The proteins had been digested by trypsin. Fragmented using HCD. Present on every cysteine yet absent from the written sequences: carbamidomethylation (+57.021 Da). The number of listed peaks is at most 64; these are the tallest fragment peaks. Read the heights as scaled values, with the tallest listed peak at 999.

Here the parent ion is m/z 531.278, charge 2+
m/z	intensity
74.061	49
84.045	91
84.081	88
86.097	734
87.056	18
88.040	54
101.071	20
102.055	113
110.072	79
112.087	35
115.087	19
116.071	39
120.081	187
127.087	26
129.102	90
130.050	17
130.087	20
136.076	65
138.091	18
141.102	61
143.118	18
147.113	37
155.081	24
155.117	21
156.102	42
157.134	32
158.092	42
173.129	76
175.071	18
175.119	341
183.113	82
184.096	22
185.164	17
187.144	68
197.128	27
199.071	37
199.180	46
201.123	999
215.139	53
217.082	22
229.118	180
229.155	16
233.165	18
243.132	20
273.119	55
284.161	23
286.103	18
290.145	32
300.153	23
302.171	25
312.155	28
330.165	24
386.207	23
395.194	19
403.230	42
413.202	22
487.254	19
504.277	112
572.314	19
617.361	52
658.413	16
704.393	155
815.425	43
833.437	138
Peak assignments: 175.119 y1 +R, 290.145 y2 +D, 403.230 y3 +L, 504.277 y4 +T, 617.361 y5 +L, 704.393 y6 +S, 833.437 y7 +E, 229.118 b2 +DL, 158.092 y1-17, 273.119 y2-17, 386.207 y3-17, 487.254 y4-17, 815.425 y7-18, 88.040 a1, 201.123 a2, 330.165 a3, 187.144 int LT-28, 197.128 int LT-18, 199.071 int ES-18, 215.139 int LT, 217.082 int ES, 243.132 int LE, 284.161 int SLT-18, 302.171 int SLT, 74.061 immonium T, 84.045 immonium E-18, 86.097 immonium L/I, 102.055 immonium E, 112.087 immonium R-17
Candidates: {"DLESLTLDR": "99%"}
Calculated mass: 1060.5401 Da | Measured neutral mass: 1060.541 Da